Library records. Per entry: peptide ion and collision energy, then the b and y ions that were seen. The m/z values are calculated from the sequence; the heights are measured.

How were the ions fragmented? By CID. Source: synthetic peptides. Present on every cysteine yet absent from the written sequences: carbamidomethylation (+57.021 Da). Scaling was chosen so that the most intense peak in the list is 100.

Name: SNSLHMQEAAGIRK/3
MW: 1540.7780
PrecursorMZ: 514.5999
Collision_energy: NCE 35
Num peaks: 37
152.111 1 y2++
202.082 10 b2
237.163 2 y4++
270.132 1 b5++
272.682 5 y5++
289.114 4 b3
303.214 2 y2
308.200 11 y6++
335.652 1 b6++
372.722 2 y7++
402.198 1 b4
416.298 5 y3
436.751 2 y8++
464.203 6 b8++
473.319 29 y4
499.722 14 b9++
502.271 25 y9++
535.240 3 b10++
539.257 3 b5
544.357 25 y5
563.751 2 b11++
570.801 44 y10++
615.394 10 y6
620.293 1 b12++
627.343 34 y11++
670.859 100 y12++
698.344 9 b13++
727.880 7 y13++
744.436 5 y7
798.356 2 b7
872.495 1 y8
927.399 6 b8
998.436 2 b9
1003.535 1 y9
1069.473 1 b10
1126.495 1 b11
1239.579 1 b12

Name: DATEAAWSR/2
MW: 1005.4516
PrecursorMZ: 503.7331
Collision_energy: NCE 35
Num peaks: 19
175.119 7 y1
187.071 12 b2
260.137 2 y4++
262.151 53 y2
288.119 22 b3
360.177 1 y6++
410.701 100 y7++
417.162 26 b4
446.220 2 y8++
448.230 92 y3
488.199 48 b5
519.267 78 y4
559.236 63 b6
590.305 85 y5
719.347 50 y6
745.315 30 b7
820.395 40 y7
832.347 8 b8
891.432 1 y8

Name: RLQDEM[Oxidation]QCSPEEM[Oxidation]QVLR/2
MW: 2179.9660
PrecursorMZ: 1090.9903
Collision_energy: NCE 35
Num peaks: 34
387.271 1 y3
398.251 5 b3
513.278 100 b4
515.330 3 y4
582.742 1 b9++
631.269 1 b10++
642.321 21 b5
662.365 12 y5
760.311 2 b12++
770.334 1 y12++
789.356 2 b6
791.408 17 y6
833.829 2 b13++
892.368 1 y14++
897.858 1 b14++
917.415 5 b7
920.451 1 y7
947.392 2 b15++
1017.503 20 y8
1077.445 6 b8
1104.535 5 y9
1164.477 10 b9
1261.530 1 b10
1264.566 1 y10
1390.573 27 b11
1392.625 2 y11
1519.615 26 b12
1539.660 14 y12
1666.651 2 b13
1668.703 52 y13
1783.729 3 y14
1794.709 1 b14
1893.778 1 b15
1911.788 1 y15

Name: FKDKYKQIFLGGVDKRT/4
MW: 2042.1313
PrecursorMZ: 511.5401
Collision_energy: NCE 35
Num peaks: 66
196.102 1 b3++
202.634 4 y3++
206.790 1 y5+++
225.798 3 y6+++
228.123 1 b5+++
244.805 1 y7+++
260.148 4 y4++
260.150 4 b4++
276.167 12 y2
276.171 12 b2
282.500 1 y8+++
313.508 1 b7+++
331.522 2 y9+++
338.193 5 y6++
341.682 1 b5++
351.203 1 b8+++
366.704 15 y7++
369.217 2 y10+++
391.198 10 b3
400.225 2 b9+++
404.262 27 y3
405.729 27 b6++
411.903 3 y11+++
423.246 17 y8++
454.602 5 y12+++
456.927 5 b11+++
469.758 14 b7++
475.934 5 b12+++
496.780 33 y9++
508.956 1 y13+++
508.957 1 b13+++
519.289 16 y4
519.293 16 b4
526.300 8 b8++
547.300 2 b14+++
551.654 33 y14+++
553.322 40 y10++
589.997 100 y15+++
589.998 100 b15+++
599.835 8 b9++
617.351 24 y11++
618.357 6 y5
632.695 44 y16+++
642.032 7 b16+++
656.377 5 b10++
675.378 9 y6
681.399 9 y12++
682.356 9 b5
684.887 5 b11++
713.398 18 b12++
732.400 18 y7
762.930 17 y13++
762.932 17 b13++
810.451 7 b6
820.446 10 b14++
845.484 4 y8
884.491 1 y15++
884.493 1 b15++
938.509 1 b7
948.539 1 y16++
962.544 1 b16++
992.552 1 y9
1051.594 1 b8
1105.636 1 y10
1233.695 1 y11
1311.746 1 b10

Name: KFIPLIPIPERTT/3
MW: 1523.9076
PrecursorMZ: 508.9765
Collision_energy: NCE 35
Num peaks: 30
189.111 1 y3++
221.113 1 y2
243.657 1 b4++
276.171 1 b2
300.199 1 b5++
302.158 19 y5++
356.741 6 b6++
358.701 1 y6++
377.214 1 y3
389.255 2 b3
405.268 23 b7++
407.227 100 y7++
461.810 23 b8++
463.769 2 y8++
486.307 1 b4
568.837 1 y10++
574.858 1 b10++
599.392 12 b5
603.310 49 y5
625.379 1 y11++
652.908 1 b11++
698.914 1 y12++
703.432 1 b12++
712.476 54 b6
716.394 1 y6
809.528 1 b7
813.446 12 y7
922.612 5 b8
926.531 1 y8
1039.615 1 y9

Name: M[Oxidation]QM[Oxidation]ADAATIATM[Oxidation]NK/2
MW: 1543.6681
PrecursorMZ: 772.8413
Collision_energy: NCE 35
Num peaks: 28
261.156 3 y2
276.101 15 b2
408.191 15 y3
423.137 25 b3
433.226 3 y8++
494.174 8 b4
509.239 88 y4
526.258 17 y10++
580.276 94 y5
609.201 100 b5
635.294 9 y12++
680.238 26 b6
693.360 23 y6
699.324 27 y13++
751.275 28 b7
794.408 47 y7
852.323 12 b8
865.445 29 y8
936.482 32 y9
965.407 24 b9
1036.444 14 b10
1051.509 46 y10
1122.546 41 y11
1137.491 3 b11
1269.581 25 y12
1284.527 2 b12
1397.640 4 y13
1398.570 6 b13

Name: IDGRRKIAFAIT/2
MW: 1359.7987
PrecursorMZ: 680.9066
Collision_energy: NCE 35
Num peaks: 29
229.118 1 b2
233.150 1 y2
286.140 1 b3
304.187 1 y3
363.722 2 b6++
382.239 1 y7++
420.264 1 b7++
442.241 2 b4
451.255 4 y4
455.783 4 b8++
460.290 1 y8++
522.292 2 y5
529.317 19 b9++
538.340 3 y9++
564.835 25 b10++
566.851 85 y10++
598.342 6 b5
621.378 100 b11++
624.365 16 y11++
635.376 1 y6
726.437 2 b6
763.471 2 y7
839.521 6 b7
910.558 2 b8
919.572 2 y8
1057.626 1 b9
1128.664 1 b10
1132.695 1 y10
1241.748 1 b11